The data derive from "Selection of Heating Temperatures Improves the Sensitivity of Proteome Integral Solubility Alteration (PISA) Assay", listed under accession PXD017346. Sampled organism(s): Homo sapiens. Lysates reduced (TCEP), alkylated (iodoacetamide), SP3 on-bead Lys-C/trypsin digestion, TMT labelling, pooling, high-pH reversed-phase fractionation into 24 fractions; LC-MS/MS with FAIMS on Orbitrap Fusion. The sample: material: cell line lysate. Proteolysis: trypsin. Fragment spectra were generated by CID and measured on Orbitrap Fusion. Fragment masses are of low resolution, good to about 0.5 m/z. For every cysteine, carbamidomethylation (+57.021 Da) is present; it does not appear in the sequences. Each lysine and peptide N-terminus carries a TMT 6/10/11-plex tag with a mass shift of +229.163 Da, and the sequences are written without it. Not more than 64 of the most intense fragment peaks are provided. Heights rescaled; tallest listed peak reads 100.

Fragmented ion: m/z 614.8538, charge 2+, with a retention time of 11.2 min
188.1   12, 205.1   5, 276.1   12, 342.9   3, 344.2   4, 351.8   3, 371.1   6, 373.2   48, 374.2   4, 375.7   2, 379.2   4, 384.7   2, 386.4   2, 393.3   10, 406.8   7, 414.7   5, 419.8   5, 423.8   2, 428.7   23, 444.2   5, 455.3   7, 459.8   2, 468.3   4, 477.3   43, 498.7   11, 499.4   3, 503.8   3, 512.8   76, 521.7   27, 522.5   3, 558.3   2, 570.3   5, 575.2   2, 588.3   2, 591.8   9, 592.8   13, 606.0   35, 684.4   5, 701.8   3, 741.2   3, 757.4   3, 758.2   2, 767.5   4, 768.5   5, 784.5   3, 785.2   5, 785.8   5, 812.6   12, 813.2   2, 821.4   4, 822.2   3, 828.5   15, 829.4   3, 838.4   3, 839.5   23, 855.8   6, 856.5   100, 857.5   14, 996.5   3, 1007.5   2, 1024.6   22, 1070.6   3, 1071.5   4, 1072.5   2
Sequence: RLANTAPAW
Est. probability: 99%
Competing matches: none
PTMs: only the fixed ones; Calculated monoisotopic mass: 1227.6927 Da; Error: +0.3 ppm; Matched intensity: 71%; Backbone bonds with an ion: 8 of 8; Protein match: SWI/SNF-related matrix-associated actin-dependent regulator of chromatin subfamily B member 1 (SMARCB1, Q12824); Location: 377-385; Organism: Homo sapiens; Neutral mass: 1227.693 Da; Order not shown by the fragments: none
Annotation:
188.1   12 y1-NH3, 205.1   5 y1, 276.1   12 y2, 342.9   3 n/a, 344.2   4 n/a, 351.8   3 n/a, 371.1   6 n/a, 373.2   48 y3, 374.2   4 y3 iso1, 375.7   2 n/a, 379.2   4 n/a, 384.7   2 n/a, 386.4   2 b1, 393.3   10 b5^2+, 406.8   7 n/a, 414.7   5 n/a, 419.8   5 n/a, 423.8   2 n/a, 428.7   23 b6^2+, 444.2   5 y4, 455.3   7 n/a, 459.8   2 n/a, 468.3   4 n/a, 477.3   43 b7^2+, 498.7   11 n/a, 499.4   3 b2, 503.8   3 n/a, 512.8   76 b8^2+, 521.7   27 n/a, 522.5   3 n/a, 558.3   2 n/a, 570.3   5 b3, 575.2   2 n/a, 588.3   2 n/a, 591.8   9 n/a, 592.8   13 n/a, 606.0   35 prec-H2O^2+, 684.4   5 b4, 701.8   3 n/a, 741.2   3 n/a, 757.4   3 n/a, 758.2   2 n/a, 767.5   4 b5-H2O, 768.5   5 b5-NH3, 784.5   3 n/a, 785.2   5 n/a, 785.8   5 n/a, 812.6   12 n/a, 813.2   2 n/a, 821.4   4 n/a, 822.2   3 n/a, 828.5   15 a6, 829.4   3 n/a, 838.4   3 b6-H2O, 839.5   23 b6-NH3, 855.8   6 n/a, 856.5   100 b6, 857.5   14 b6 iso1, 996.5   3 n/a, 1007.5   2 b8-NH3, 1024.6   22 b8, 1070.6   3 n/a, 1071.5   4 n/a, 1072.5   2 n/a